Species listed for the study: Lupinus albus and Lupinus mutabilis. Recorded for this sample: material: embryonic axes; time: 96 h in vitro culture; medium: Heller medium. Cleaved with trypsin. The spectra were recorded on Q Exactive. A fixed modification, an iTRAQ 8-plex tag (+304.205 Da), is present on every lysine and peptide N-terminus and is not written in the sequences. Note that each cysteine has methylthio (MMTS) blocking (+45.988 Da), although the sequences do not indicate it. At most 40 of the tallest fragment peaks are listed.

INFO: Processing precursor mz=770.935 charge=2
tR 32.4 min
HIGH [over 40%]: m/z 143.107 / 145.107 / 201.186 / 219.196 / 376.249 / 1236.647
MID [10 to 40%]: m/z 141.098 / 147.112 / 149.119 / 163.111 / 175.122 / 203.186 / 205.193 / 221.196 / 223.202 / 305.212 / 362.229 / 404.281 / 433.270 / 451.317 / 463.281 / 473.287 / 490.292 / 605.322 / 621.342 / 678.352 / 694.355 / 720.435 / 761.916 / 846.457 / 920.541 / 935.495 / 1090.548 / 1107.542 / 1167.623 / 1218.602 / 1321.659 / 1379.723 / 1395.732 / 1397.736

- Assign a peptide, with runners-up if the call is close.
  GQMGPSVEK, probability 99%

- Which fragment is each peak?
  {"305.21": "intact tag", "451.32": "y1", "490.29": "b2", "678.35": "b4", "920.54": "y6", "1090.55": "b8"}